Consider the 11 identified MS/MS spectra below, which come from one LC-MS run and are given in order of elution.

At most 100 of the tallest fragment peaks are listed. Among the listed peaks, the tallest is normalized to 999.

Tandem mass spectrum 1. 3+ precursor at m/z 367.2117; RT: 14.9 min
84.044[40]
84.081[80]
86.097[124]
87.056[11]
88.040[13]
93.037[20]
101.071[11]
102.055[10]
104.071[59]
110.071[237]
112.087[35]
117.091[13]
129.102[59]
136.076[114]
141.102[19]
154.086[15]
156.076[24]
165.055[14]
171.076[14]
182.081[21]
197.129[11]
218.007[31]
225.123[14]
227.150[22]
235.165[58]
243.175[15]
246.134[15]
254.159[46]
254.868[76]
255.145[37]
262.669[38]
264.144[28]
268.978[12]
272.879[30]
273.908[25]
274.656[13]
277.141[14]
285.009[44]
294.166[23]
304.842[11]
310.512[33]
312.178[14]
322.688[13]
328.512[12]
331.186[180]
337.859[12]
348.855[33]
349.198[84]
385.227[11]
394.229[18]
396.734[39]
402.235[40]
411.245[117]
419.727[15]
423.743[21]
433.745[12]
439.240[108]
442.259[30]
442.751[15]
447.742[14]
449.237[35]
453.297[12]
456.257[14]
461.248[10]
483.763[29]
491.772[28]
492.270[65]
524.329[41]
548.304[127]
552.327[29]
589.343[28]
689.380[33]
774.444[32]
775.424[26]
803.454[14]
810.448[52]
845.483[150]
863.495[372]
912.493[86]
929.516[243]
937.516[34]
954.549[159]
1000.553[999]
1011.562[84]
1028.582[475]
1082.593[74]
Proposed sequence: APRNIHRHV
Probability: 0.99
Chemical formula: C47H78N20O11
Explained intensity: 31%
Order not shown by the fragments: P2-R3
Annotation:
m/z 86.097: imm(L/I)
m/z 87.056: imm(N)
m/z 110.071: imm(H)
m/z 112.087: imm(R-NH3)
m/z 141.102: a_2
m/z 255.145: y_2
m/z 274.656: y_4^2
m/z 322.688: y_5-NH3^2
m/z 411.245: y_3
m/z 439.240: b_4
m/z 491.772: b_8^2
m/z 524.329: a_5
m/z 548.304: y_4
m/z 552.327: b_5
m/z 689.380: b_6
m/z 774.444: internal PRNIHR
m/z 775.424: y_6
m/z 845.483: b_7
m/z 1011.562: y_8-NH3
m/z 1028.582: y_8

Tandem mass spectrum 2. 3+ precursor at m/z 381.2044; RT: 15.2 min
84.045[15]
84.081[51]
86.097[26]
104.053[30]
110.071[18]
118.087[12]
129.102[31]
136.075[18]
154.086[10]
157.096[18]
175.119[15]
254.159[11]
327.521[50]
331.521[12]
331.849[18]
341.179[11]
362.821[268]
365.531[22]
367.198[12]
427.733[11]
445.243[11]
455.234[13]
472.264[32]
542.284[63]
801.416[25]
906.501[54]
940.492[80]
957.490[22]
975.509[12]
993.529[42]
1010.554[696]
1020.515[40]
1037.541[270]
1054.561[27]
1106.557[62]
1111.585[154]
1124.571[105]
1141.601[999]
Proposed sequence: SPRNQPRRM
Probability: 0.90
Chemical formula: C45H80N20O13S
Explained intensity: 46%
Order not shown by the fragments: P2-R3, Q5-M9
Annotation:
m/z 84.045: imm(Q-NH3)
m/z 104.053: imm(M)
m/z 157.096: a_2
m/z 455.234: b_4
m/z 542.284: y_4-NH3
m/z 801.416: y_6
m/z 940.492: y_7-NH3
m/z 975.509: b_8-NH3
m/z 1037.541: y_8-NH3
m/z 1054.561: y_8
m/z 1141.601: prec

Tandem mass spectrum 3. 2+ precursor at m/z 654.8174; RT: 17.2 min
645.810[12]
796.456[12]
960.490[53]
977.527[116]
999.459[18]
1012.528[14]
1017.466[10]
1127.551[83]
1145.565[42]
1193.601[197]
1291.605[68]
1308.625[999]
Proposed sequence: DSEPGRSGGRKY
Probability: 0.90
Chemical formula: C53H85N19O20
Explained intensity: 91%
Order not shown by the fragments: S2-E3, P4-R10
Annotation:
m/z 645.810: prec-H2O^2
m/z 960.490: y_9-NH3
m/z 977.527: y_9
m/z 999.459: b_10
m/z 1127.551: b_11
m/z 1193.601: y_11
m/z 1308.625: prec

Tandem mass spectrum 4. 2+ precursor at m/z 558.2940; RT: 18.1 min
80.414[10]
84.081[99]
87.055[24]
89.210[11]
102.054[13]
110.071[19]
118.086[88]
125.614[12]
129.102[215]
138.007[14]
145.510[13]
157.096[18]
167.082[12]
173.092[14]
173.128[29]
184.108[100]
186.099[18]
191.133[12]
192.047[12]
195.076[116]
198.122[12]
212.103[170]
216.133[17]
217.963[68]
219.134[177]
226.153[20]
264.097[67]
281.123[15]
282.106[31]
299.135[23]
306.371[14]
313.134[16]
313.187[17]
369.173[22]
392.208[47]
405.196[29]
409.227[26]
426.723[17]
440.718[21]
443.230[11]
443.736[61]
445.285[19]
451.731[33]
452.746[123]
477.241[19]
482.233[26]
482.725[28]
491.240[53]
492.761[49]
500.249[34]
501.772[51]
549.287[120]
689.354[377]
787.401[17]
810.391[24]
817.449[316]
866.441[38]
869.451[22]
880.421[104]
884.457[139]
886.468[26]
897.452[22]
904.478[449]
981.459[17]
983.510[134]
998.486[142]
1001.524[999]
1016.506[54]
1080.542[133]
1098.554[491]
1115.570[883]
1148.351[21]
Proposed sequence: NPSKNREATV
Probability: 0.99
Chemical formula: C45H78N16O17
Explained intensity: 73%
Order not shown by the fragments: N5-A8
Annotation:
m/z 84.081: imm(K-NH3)
m/z 87.055: a_1
m/z 102.054: imm(E)
m/z 118.086: y_1
m/z 173.092: internal AT
m/z 184.108: a_2
m/z 195.076: b_2-NH3
m/z 198.122: internal SK-H2O
m/z 212.103: b_2
m/z 216.133: internal SK
m/z 219.134: y_2
m/z 281.123: b_3-H2O
m/z 282.106: b_3-NH3
m/z 299.135: b_3
m/z 313.187: internal PSK
m/z 405.196: b_7-NH3^2
m/z 409.227: y_7^2
m/z 440.718: b_8-NH3^2
m/z 443.736: y_8-H2O^2
m/z 452.746: y_8^2
m/z 491.240: b_9-NH3^2
m/z 492.761: y_9-NH3^2
m/z 549.287: prec-H2O^2
m/z 689.354: y_6
m/z 817.449: y_7
m/z 869.451: a_8
m/z 880.421: b_8-NH3
m/z 886.468: y_8-H2O
m/z 897.452: b_8
m/z 904.478: y_8
m/z 981.459: b_9-NH3
m/z 983.510: y_9-H2O
m/z 998.486: b_9
m/z 1001.524: y_9
m/z 1115.570: prec

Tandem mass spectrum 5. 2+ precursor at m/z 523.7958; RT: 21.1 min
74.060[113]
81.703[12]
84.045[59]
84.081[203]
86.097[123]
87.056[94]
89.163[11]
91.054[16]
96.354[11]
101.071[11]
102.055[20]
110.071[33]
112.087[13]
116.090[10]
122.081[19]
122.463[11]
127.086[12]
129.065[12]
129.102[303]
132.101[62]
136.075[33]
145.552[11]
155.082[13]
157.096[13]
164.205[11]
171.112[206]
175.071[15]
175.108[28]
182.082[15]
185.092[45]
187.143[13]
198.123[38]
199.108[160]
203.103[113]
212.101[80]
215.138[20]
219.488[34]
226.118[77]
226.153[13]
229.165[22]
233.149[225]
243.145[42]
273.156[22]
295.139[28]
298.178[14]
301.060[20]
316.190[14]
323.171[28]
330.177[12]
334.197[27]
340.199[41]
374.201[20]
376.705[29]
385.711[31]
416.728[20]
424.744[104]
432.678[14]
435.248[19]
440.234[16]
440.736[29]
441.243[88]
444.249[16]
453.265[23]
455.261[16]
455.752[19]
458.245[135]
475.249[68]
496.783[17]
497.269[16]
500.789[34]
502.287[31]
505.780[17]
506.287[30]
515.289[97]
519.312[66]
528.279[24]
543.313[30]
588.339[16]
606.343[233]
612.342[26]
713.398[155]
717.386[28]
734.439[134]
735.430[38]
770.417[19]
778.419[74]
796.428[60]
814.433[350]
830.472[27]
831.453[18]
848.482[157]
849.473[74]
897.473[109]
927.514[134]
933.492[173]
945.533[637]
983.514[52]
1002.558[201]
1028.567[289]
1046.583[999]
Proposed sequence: TPNKSGKTTL
Probability: 0.99
Chemical formula: C44H79N13O16
Explained intensity: 68%
Order not shown by the fragments: G6-K7
Annotation:
m/z 74.060: a_1
m/z 84.081: imm(K-NH3)
m/z 86.097: imm(L/I)
m/z 87.056: imm(N)
m/z 132.101: y_1
m/z 171.112: a_2
m/z 175.108: internal TT-CO
m/z 185.092: internal TT-H2O
m/z 199.108: b_2
m/z 203.103: internal TT
m/z 212.101: internal PN
m/z 215.138: y_2-H2O
m/z 233.149: y_2
m/z 243.145: internal NK
m/z 273.156: internal KSG
m/z 295.139: b_3-H2O
m/z 316.190: y_3-H2O
m/z 330.177: internal NKS
m/z 334.197: y_3
m/z 340.199: internal PNK
m/z 374.201: internal SGKT
m/z 424.744: y_8^2
m/z 441.243: b_4
m/z 458.245: b_9^2
m/z 502.287: y_5-NH3
m/z 519.312: y_5
m/z 528.279: b_5
m/z 588.339: y_6-H2O
m/z 606.343: y_6
m/z 612.342: internal PNKSGK
m/z 713.398: b_7
m/z 734.439: y_7
m/z 796.428: b_8-H2O
m/z 814.433: b_8
m/z 830.472: y_8-H2O
m/z 831.453: y_8-NH3
m/z 848.482: y_8
m/z 897.473: b_9-H2O
m/z 927.514: y_9-H2O
m/z 945.533: y_9
m/z 1046.583: prec

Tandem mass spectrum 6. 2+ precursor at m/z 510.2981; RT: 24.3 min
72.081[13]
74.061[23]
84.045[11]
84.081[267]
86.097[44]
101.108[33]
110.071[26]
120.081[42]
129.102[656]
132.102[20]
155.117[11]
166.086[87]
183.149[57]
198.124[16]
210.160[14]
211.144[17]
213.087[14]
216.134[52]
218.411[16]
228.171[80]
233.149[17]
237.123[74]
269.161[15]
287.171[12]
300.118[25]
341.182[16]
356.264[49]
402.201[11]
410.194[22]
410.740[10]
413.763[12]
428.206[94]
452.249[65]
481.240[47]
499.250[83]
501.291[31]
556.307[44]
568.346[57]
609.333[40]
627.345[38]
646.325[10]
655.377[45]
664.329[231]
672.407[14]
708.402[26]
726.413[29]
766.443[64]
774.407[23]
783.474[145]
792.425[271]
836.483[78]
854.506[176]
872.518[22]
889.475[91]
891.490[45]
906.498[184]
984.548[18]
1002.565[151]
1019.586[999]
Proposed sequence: KVKPDSKAF
Probability: 0.99
Chemical formula: C47H78N12O13
Explained intensity: 61%
Order not shown by the fragments: P4-D5
Annotation:
m/z 72.081: imm(V)
m/z 84.081: imm(K-NH3)
m/z 101.108: a_1
m/z 120.081: imm(F)
m/z 166.086: y_1
m/z 210.160: b_2-H2O
m/z 211.144: b_2-NH3
m/z 228.171: b_2
m/z 237.123: y_2
m/z 269.161: internal SKA-H2O
m/z 287.171: internal SKA
m/z 300.118: internal PDS
m/z 341.182: internal KPD
m/z 356.264: b_3
m/z 452.249: y_4
m/z 499.250: internal PDSKA
m/z 501.291: prec-H2O^2
m/z 568.346: b_5
m/z 646.325: y_6-H2O
m/z 655.377: b_6
m/z 664.329: y_6
m/z 766.443: b_7-NH3
m/z 774.407: y_7-H2O
m/z 783.474: b_7
m/z 792.425: y_7
m/z 854.506: b_8
m/z 891.490: y_8
m/z 1019.586: prec

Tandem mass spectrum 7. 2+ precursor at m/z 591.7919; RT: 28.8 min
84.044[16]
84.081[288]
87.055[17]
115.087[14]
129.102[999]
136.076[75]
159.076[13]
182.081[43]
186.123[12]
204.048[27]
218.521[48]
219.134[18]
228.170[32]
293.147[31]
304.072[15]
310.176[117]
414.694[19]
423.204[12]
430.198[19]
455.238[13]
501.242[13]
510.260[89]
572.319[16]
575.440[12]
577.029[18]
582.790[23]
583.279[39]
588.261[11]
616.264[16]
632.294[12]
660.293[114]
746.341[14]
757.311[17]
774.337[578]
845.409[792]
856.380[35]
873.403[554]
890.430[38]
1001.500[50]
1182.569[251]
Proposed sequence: GTDRTENVKY
Probability: 0.99
Chemical formula: C49H79N15O19
Explained intensity: 69%
Order not shown by the fragments: G1-T2, R4-E6
Annotation:
m/z 84.044: imm(E-H2O)
m/z 84.081: imm(K-NH3)
m/z 87.055: imm(N)
m/z 136.076: imm(Y)
m/z 159.076: b_2
m/z 182.081: y_1
m/z 293.147: y_2-NH3
m/z 310.176: y_2
m/z 455.238: y_7^2
m/z 501.242: internal RTEN
m/z 582.790: prec-H2O^2
m/z 583.279: prec-NH3^2
m/z 632.294: a_6
m/z 660.293: b_6
m/z 746.341: a_7
m/z 757.311: b_7-NH3
m/z 774.337: b_7
m/z 845.409: a_8
m/z 856.380: b_8-NH3
m/z 873.403: b_8
m/z 1001.500: b_9
m/z 1182.569: prec

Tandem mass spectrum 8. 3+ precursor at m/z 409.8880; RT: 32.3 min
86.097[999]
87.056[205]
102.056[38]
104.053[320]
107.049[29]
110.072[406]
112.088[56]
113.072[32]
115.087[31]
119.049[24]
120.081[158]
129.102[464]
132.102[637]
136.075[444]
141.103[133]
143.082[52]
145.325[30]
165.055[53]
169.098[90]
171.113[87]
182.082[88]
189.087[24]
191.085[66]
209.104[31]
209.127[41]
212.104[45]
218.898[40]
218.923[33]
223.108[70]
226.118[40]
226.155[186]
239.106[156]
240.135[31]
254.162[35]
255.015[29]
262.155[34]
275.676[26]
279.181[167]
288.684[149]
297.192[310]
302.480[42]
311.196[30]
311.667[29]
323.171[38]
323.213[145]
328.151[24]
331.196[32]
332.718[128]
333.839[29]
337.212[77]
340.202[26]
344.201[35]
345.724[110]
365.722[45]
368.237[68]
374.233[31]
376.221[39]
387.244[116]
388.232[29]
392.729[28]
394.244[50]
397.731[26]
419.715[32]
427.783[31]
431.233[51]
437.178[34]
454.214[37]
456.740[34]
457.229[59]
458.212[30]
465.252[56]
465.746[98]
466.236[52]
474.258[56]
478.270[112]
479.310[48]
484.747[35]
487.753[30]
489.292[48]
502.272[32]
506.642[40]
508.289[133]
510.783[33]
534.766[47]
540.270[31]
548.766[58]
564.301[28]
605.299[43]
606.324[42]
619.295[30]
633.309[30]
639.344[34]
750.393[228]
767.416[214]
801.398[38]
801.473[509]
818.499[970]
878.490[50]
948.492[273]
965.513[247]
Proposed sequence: KPAPNNQKSML
Probability: 0.99
Chemical formula: C52H90N16O16S
Explained intensity: 39%
Order not shown by the fragments: K1-P2
Annotation:
m/z 86.097: imm(L/I)
m/z 87.056: imm(N)
m/z 104.053: imm(M)
m/z 132.102: y_1
m/z 209.127: b_2-NH3
m/z 226.155: b_2
m/z 279.181: b_3-H2O
m/z 297.192: b_3
m/z 311.667: b_6^2
m/z 394.244: b_4
m/z 431.233: b_8-NH3^2
m/z 457.229: y_8-H2O^2
m/z 466.236: y_8^2
m/z 474.258: b_9-H2O^2
m/z 478.270: y_4
m/z 508.289: b_5
m/z 540.270: b_10-NH3^2
m/z 605.299: b_6-NH3
m/z 606.324: y_5
m/z 750.393: b_7
m/z 878.490: b_8
m/z 948.492: b_9-NH3
m/z 965.513: b_9

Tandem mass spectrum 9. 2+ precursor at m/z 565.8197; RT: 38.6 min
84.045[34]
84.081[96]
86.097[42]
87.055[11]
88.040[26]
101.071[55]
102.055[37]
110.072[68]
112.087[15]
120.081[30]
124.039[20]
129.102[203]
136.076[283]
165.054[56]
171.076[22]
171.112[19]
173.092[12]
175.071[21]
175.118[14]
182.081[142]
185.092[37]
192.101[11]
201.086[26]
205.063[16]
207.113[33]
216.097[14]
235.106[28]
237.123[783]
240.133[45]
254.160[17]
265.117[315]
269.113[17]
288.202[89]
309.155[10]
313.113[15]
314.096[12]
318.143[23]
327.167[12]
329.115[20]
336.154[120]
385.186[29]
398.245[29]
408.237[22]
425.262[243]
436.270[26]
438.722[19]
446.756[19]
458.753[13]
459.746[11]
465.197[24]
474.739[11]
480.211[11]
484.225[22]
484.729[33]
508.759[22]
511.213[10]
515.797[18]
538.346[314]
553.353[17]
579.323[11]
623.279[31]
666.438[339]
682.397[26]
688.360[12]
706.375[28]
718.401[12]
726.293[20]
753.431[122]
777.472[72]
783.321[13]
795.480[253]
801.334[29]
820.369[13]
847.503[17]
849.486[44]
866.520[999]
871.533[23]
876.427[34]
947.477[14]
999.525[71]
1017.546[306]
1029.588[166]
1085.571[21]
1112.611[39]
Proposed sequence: TYAEKLHRL
Probability: 0.99
Chemical formula: C51H83N15O14
Explained intensity: 72%
Order not shown by the fragments: none
Annotation:
m/z 84.045: imm(E-H2O)
m/z 84.081: imm(K-NH3)
m/z 86.097: imm(L/I)
m/z 102.055: imm(E)
m/z 110.072: imm(H)
m/z 112.087: imm(R-NH3)
m/z 136.076: imm(Y)
m/z 173.092: internal AE-CO
m/z 201.086: internal AE
m/z 207.113: internal YA-CO
m/z 235.106: internal YA
m/z 237.123: a_2
m/z 265.117: b_2
m/z 288.202: y_2
m/z 318.143: b_3-H2O
m/z 336.154: b_3
m/z 398.245: y_6^2
m/z 408.237: y_3-NH3
m/z 425.262: y_3
m/z 465.197: b_4
m/z 538.346: y_4
m/z 666.438: y_5
m/z 688.360: b_6-H2O
m/z 706.375: b_6
m/z 777.472: y_6-H2O
m/z 795.480: y_6
m/z 849.486: y_7-NH3
m/z 866.520: y_7
m/z 999.525: b_8
m/z 1029.588: y_8

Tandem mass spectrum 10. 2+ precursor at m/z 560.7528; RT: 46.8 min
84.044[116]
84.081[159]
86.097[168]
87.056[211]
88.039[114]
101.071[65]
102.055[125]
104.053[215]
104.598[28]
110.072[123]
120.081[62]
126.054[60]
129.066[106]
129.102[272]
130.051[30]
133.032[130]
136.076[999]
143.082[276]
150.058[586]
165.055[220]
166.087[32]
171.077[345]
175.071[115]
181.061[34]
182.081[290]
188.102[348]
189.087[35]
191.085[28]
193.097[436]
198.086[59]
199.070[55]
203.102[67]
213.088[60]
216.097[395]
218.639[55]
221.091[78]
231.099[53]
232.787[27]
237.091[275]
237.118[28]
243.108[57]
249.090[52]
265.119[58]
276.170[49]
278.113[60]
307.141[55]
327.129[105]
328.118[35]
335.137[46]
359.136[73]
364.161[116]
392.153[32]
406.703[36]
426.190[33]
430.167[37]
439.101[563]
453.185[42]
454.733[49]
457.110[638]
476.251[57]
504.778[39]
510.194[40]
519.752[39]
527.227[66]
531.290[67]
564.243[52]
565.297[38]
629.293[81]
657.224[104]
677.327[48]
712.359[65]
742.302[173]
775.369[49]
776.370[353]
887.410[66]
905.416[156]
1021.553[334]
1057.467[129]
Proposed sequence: NTEFKATM(ox)Y
Probability: 0.99
Chemical formula: C49H73N11O17S
Explained intensity: 37%
Order not shown by the fragments: N1-T2, K5-A6, T7-M8
Annotation:
m/z 84.044: imm(E-H2O)
m/z 84.081: imm(K-NH3)
m/z 87.056: a_1
m/z 102.055: imm(E)
m/z 104.053: imm(M)
m/z 120.081: imm(F)
m/z 136.076: imm(Y)
m/z 182.081: y_1
m/z 188.102: a_2
m/z 198.086: b_2-H2O
m/z 199.070: b_2-NH3
m/z 216.097: b_2
m/z 265.119: y_2-CH4SO
m/z 327.129: b_3-H2O
m/z 328.118: b_3-NH3
m/z 430.167: y_3
m/z 476.251: internal EFKA
m/z 565.297: y_5-CH4SO
m/z 629.293: y_5
m/z 775.369: b_7-NH3
m/z 776.370: y_6
m/z 887.410: y_7-H2O
m/z 905.416: y_7

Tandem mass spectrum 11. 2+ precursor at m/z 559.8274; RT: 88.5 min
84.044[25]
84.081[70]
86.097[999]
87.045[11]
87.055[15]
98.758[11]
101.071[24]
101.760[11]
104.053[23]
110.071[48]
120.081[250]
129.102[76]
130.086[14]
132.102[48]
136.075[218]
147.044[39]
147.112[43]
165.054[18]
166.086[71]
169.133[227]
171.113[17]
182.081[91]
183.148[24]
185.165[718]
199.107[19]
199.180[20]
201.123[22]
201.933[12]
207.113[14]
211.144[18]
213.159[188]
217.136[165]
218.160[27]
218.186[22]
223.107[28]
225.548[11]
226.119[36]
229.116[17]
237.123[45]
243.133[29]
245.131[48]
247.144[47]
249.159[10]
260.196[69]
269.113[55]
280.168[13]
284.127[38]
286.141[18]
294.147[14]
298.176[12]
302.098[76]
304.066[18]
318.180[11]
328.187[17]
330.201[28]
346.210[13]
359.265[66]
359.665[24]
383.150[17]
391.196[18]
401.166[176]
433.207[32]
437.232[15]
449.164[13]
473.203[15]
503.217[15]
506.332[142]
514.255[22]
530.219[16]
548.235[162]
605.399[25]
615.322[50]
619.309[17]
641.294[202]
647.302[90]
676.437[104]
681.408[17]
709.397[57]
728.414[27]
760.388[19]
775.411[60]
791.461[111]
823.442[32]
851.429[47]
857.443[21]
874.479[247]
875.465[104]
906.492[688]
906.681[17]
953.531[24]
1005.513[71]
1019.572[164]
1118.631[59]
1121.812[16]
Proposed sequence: VLDDAVFVLK
Probability: 0.99
Chemical formula: C53H87N11O15
Explained intensity: 58%
Order not shown by the fragments: none
Annotation:
m/z 84.081: imm(K-NH3)
m/z 86.097: imm(L/I)
m/z 120.081: imm(F)
m/z 129.102: y_1-H2O
m/z 130.086: y_1-NH3
m/z 147.112: y_1
m/z 171.113: internal AV
m/z 185.165: a_2
m/z 201.123: internal LD-CO
m/z 213.159: b_2
m/z 229.116: internal LD
m/z 247.144: internal VF
m/z 260.196: y_2
m/z 286.141: internal DAV
m/z 302.098: internal DDA
m/z 318.180: internal AVF
m/z 328.187: b_3
m/z 346.210: internal VFV
m/z 359.265: y_3
m/z 401.166: internal DDAV
m/z 433.207: internal DAVF
m/z 506.332: y_4
m/z 514.255: b_5
m/z 605.399: y_5
m/z 676.437: y_6
m/z 760.388: b_7
m/z 791.461: y_7
m/z 906.492: y_8
m/z 1019.572: y_9
Likely interfering peptide: LMVDRLPQF (2+), giving y_1 166.086, b_2 245.131, y_2 294.147, y_3 391.196, b_5 615.322, b_6 728.414, y_6 775.411, y_7 874.479, y_8 1005.513

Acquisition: Sample species: Homo sapiens. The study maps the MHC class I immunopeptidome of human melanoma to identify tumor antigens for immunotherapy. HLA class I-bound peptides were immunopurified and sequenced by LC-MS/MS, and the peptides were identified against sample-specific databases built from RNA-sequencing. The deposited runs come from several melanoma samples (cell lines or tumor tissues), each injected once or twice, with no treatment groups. No protease digestion was performed before the peptides were measured. MS/MS acquired on orbitrap.